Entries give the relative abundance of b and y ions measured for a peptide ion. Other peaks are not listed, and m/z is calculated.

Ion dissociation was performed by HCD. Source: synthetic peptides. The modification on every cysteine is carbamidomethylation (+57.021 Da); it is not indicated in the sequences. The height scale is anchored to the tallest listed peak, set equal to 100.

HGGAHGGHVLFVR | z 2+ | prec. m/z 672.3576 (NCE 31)
175.119 27 (y1)
195.088 27 (b2)
252.109 18 (b3)
323.146 36 (b4)
421.256 9 (y3)
460.205 27 (b5)
511.288 27 (y9++)
517.227 9 (b6)
534.340 18 (y4)
575.317 36 (y11++)
603.828 100 (y12++)
827.489 18 (y7)
884.510 55 (y8)
1021.569 45 (y9)
1149.628 27 (y11)
1169.596 18 (b12)
1206.649 18 (y12)

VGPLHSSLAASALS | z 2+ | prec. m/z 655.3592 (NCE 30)
106.050 3 (y1)
219.134 71 (y2)
290.171 6 (y3)
377.203 6 (y4)
396.224 3 (b8++)
431.743 32 (b9++)
467.261 56 (b10++)
504.293 12 (b5)
510.777 68 (b11++)
528.788 6 (y11++)
546.296 35 (b12++)
591.325 6 (b6)
602.838 3 (b13++)
678.357 9 (b7)
791.441 24 (b8)
862.478 44 (b9)
933.515 50 (b10)
1020.547 32 (b11)
1091.584 100 (b12)

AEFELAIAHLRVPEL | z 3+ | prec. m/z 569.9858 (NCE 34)
132.102 7 (y1)
201.087 100 (b2)
261.145 3 (y2)
348.155 13 (b3)
358.197 48 (y3)
432.259 32 (y7++)
457.266 8 (y4)
467.777 27 (y8++)
477.198 2 (b4)
524.319 21 (y9++)
559.838 44 (y10++)
590.282 3 (b5)
613.367 31 (y5)
616.380 54 (y11++)
680.901 31 (y12++)
726.451 47 (y6)
754.435 53 (y13++)
818.956 4 (y14++)
863.510 65 (y7)
934.547 98 (y8)
1047.631 36 (y9)
1118.668 32 (y10)
1231.752 12 (y11)
1360.795 2 (y12)

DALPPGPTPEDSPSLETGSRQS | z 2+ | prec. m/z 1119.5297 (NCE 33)
187.071 2 (b2)
300.155 2 (b3)
534.263 1 (y5)
635.311 3 (y6)
745.342 4 (y14++)
764.353 1 (y7)
872.903 2 (y17++)
921.429 10 (y18++)
969.956 100 (y19++)
1061.522 3 (y10)
1148.554 7 (y11)
1489.677 1 (y14)

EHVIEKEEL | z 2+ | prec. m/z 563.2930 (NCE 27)
132.102 20 (y1)
240.134 5 (b4++)
261.145 6 (y2)
267.109 100 (b2)
366.177 55 (b3)
368.703 3 (b6++)
479.261 10 (b4)
497.746 33 (b8++)
498.772 39 (y8++)
518.282 21 (y4)
608.304 14 (b5)
647.325 34 (y5)
736.399 5 (b6)
760.409 72 (y6)
859.477 75 (y7)
865.441 9 (b7)
994.484 6 (b8)

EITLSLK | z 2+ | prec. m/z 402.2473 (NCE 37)
147.113 91 (y1)
243.134 3 (b2)
260.197 43 (y2)
347.229 100 (y3)
460.313 32 (y4)
561.361 46 (y5)